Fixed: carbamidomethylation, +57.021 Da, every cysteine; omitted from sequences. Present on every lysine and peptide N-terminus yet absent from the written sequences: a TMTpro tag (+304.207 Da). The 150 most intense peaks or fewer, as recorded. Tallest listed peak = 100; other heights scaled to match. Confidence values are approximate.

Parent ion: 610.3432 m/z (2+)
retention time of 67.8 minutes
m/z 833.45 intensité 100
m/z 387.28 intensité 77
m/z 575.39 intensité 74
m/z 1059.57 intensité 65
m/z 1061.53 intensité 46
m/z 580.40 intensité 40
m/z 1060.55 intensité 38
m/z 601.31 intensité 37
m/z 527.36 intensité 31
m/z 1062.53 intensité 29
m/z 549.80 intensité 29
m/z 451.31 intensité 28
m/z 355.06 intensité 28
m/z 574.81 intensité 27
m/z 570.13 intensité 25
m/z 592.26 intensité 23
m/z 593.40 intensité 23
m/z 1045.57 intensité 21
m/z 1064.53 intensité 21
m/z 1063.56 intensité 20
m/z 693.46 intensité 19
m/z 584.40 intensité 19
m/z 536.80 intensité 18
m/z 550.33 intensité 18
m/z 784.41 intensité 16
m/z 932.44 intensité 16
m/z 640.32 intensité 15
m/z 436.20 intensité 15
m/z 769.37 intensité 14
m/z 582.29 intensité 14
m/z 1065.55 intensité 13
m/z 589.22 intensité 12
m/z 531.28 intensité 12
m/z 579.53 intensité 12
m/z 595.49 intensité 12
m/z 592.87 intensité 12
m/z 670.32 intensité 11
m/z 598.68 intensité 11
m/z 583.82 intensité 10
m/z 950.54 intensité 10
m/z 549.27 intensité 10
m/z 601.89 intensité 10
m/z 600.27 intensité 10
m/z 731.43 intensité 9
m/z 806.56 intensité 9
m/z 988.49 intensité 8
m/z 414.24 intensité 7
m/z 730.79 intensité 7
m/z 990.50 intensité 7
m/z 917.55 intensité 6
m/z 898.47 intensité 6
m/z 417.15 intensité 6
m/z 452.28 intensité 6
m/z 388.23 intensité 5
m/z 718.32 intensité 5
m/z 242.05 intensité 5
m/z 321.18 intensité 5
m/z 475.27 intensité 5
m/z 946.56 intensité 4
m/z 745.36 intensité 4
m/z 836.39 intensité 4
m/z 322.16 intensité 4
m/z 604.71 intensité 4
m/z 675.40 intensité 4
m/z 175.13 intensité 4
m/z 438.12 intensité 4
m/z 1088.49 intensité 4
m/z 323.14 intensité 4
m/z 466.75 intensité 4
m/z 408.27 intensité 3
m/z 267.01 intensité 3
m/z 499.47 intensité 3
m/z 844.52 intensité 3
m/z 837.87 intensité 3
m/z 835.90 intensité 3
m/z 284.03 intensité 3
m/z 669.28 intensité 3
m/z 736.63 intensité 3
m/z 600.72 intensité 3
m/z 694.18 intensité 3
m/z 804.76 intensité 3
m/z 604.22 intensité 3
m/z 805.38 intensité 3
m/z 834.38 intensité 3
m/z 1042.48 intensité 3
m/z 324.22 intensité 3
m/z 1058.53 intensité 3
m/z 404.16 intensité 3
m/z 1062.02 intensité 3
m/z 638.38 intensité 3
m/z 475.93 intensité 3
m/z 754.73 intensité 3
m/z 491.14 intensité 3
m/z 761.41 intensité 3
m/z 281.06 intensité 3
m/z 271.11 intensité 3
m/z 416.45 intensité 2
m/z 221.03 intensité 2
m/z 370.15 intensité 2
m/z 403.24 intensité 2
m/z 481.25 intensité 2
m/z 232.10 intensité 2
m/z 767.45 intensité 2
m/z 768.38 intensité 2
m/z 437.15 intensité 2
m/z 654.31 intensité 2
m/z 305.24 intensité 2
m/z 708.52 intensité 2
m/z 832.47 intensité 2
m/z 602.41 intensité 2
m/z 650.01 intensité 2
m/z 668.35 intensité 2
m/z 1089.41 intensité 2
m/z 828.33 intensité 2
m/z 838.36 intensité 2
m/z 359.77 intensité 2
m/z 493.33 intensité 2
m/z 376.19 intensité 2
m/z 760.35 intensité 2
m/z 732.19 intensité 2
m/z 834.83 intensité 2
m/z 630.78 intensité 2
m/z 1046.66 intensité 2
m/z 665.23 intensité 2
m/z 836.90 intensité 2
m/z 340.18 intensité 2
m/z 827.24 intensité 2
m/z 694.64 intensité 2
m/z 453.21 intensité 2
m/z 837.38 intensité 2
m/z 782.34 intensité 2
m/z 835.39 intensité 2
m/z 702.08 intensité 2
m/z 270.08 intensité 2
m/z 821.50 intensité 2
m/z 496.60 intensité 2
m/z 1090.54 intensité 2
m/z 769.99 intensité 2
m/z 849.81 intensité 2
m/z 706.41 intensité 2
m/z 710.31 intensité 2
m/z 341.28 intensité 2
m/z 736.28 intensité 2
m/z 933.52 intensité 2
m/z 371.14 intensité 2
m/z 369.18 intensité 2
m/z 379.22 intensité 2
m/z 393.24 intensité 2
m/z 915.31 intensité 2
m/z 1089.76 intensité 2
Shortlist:
1. MNPADVLR [high]
Modifications: only the fixed ones; Elemental formula: C46[13C]7H91N13[15N]2O15S; Protein's organism: Streptomyces formicae; Neutral mass: 1218.672 Da; Residues the ladder does not order: P3-A4
Peak identities: 175.13 y1 | 387.28 y3 | 388.23 y3 M+1 | 408.27 a1 | 436.20 b1 | 437.15 b1 M+1 | 550.33 b2 | 601.31 parent-H2O(2+) | 670.32 y6 | 718.32 b4 | 767.45 y7-NH3 | 784.41 y7 | 833.45 b5 | 834.38 b5 M+1 | 932.44 b6 | 933.52 b6 M+1 | 1045.57 b7 | 1046.66 b7 M+1

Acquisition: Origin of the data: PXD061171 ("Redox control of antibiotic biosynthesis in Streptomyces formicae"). Material from Streptomyces formicae was analysed. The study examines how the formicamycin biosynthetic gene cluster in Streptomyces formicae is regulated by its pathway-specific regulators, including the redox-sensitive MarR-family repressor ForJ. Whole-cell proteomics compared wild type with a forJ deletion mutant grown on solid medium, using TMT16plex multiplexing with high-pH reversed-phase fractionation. Recorded for this sample: material: whole-cell biomass; medium: SFM agar; time: 5 days growth. Proteins were subjected to digestion with trypsin. Recorded with CID fragmentation (instrument: Orbitrap Eclipse). Fragment tolerance: 0.5 m/z.